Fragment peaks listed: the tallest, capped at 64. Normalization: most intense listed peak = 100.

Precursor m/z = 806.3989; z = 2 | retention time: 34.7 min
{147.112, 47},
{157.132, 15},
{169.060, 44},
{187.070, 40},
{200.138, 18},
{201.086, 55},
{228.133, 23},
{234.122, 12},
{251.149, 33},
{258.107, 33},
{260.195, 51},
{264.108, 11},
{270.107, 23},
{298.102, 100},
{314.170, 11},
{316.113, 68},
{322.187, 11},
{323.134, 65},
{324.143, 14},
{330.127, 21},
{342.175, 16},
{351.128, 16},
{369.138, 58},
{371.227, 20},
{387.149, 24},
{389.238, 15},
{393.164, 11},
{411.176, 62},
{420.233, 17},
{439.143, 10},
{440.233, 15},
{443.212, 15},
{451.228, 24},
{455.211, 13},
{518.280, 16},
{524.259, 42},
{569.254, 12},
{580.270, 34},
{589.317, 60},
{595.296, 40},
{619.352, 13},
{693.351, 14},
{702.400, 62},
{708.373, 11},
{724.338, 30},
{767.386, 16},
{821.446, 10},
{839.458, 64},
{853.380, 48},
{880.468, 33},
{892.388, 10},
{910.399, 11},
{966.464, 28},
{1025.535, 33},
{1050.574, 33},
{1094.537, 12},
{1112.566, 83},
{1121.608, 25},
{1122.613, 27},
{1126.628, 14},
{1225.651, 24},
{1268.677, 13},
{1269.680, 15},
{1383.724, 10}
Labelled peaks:
147.112 y1
260.195 y2
389.238 y3
518.280 y4
589.317 y5
702.400 y6
839.458 y7
420.233 y7^2+
1025.535 y8
1112.566 y9
1225.651 y10
187.070 b2
316.113 b3
387.149 b4
910.399 b8
371.227 y3-18
821.446 y7-18
169.060 b2-18
298.102 b3-18
369.138 b4-18
569.254 b6-18
892.388 b8-18
724.338 b13-18^2+
201.086 int EA
251.149 int HL
258.107 int GEA
314.170 int EAI
322.187 int HLA
324.143 int WH
330.127 int AEE
393.164 int SWH-18
411.176 int SWH
443.212 int LAEE
451.228 int HLAE
524.259 int ISWH
Possible sequences:
#1 EGEAISWHLAEELK (almost certain)
Monoisotopic mass: 1610.7940 Da; Error: -6.7 ppm; Backbone bonds with an ion: 12 of 13; Source protein: DNA topoisomerase 1 (topA, A5FIU3); Residues: 86-99; Species: Flavobacterium johnsoniae; Order not fixed by the main ion series: E1-G2
Likely also present: NLNFAGIINNVQHR (2+), giving b2 228.133, b3 342.175, y3 440.233, y6 767.386, y7 880.468, y9 1050.574, y10 1121.608, y11 1268.677

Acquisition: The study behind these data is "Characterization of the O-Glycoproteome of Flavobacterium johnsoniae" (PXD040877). The material is from Flavobacterium johnsoniae UW101. Conditions of this sample: strain: UW101; material: soluble fraction; extract: SDS-PAGE gel bands, trypsin digest. Protease used: trypsin. Source instrument: Orbitrap Fusion Lumos.